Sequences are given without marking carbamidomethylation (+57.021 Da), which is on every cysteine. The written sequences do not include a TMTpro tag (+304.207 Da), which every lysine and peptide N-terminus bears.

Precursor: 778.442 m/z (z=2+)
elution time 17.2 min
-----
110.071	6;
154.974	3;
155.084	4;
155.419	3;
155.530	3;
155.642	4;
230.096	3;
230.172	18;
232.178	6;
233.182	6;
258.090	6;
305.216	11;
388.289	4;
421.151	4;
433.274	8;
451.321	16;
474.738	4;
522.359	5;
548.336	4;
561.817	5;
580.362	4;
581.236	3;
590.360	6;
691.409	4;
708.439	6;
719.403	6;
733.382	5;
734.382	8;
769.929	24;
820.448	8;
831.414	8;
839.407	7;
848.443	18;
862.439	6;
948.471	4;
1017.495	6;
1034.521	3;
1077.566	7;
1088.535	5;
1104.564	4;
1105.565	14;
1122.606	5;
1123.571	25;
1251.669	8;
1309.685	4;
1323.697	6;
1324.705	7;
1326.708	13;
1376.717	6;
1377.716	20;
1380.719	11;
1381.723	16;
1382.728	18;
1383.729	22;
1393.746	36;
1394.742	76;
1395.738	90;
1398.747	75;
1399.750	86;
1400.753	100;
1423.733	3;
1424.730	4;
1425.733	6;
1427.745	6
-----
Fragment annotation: 451.321 [y1 +K], 522.359 [y2 +A], 708.439 [y3 +W], 561.817 [y6^2+ +REE], 590.360 [b2 +ER], 719.403 [b3 +E], 848.443 [b4 +E], 1034.521 [b5 +W], 1105.565 [b6 +A], 820.448 [y4-NH3], 831.414 [b4-NH3], 1017.495 [b5-NH3], 1088.535 [b6-NH3], 691.409 [a3], 1077.566 [a6], 769.929 [p-NH3^2+], 305.216 [intact tag]
Proposed peptides:
1. EREEWAK (99%)
Chemical formula: C57[13C]14H112N14[15N]4O20
Backbone bonds with an ion: 6 of 6
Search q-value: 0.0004
Protein match: Cytochrome b-c1 complex subunit 7 (UQCRB, P14927)
Neutral mass: 1554.869 Da
Order not fixed by the main ion series: none

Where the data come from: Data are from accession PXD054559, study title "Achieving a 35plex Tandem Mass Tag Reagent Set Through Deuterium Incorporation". Sample from Homo sapiens. The sample: material: cells. Digestion was done with trypsin. The fragments were produced by HCD.